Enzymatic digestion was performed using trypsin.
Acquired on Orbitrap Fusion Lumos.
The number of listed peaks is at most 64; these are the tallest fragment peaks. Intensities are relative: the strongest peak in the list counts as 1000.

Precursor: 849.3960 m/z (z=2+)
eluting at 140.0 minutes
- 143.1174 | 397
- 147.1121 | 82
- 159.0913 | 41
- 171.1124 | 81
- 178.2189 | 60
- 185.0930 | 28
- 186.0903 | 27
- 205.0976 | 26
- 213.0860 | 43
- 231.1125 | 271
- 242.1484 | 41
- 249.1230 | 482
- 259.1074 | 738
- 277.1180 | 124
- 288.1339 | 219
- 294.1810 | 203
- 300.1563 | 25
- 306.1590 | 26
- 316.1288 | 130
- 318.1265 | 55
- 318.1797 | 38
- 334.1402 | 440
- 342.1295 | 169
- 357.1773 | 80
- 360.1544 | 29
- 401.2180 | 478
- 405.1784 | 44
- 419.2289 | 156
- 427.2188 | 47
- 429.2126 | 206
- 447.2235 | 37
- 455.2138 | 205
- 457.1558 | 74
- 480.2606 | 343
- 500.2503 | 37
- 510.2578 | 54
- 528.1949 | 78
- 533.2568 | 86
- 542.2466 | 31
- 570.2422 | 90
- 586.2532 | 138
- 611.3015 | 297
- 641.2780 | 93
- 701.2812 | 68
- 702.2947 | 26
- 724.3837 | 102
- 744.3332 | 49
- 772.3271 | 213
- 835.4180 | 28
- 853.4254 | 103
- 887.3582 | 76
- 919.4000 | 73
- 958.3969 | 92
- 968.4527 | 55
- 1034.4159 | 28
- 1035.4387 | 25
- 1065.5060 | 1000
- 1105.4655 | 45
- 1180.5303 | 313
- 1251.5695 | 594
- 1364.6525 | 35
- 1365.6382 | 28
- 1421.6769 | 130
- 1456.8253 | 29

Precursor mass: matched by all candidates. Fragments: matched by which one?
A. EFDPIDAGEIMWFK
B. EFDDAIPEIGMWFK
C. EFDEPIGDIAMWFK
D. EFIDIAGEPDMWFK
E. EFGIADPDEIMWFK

Answer: E
The number of matched b and y ions is 8 for A, 6 for B, 6 for C, 6 for D and 16 for E.

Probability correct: 99%
Assigned peaks: 147.11: y_1 | 294.18: y_2 | 480.26: y_3 | 611.30: y_4 | 724.38: y_5 | 853.43: y_6 | 968.45: y_7 | 1065.51: y_8 | 533.26: y_8(2+) | 1180.53: y_9 | 1251.57: y_10 | 1364.65: y_11 | 1421.68: y_12 | 277.12: b_2 | 334.14: b_3 | 447.22: b_4 | 835.42: y_6-H2O | 259.11: b_2-H2O | 316.13: b_3-H2O | 429.21: b_4-H2O | 500.25: b_5-H2O | 249.12: a_2 | 419.23: a_4 | 143.12: int GI-CO | 171.11: int GI | 185.09: int DP-CO | 205.10: int FG | 213.09: int DP | 242.15: int GIA | 300.16: int IAD | 318.13: int MW | 318.18: int FGI | 342.13: int PDE | 357.18: int GIAD | 455.21: int PDEI | 457.16: int DPDE | 586.25: int PDEIM | 772.33: int PDEIMW | 159.09: Imm-W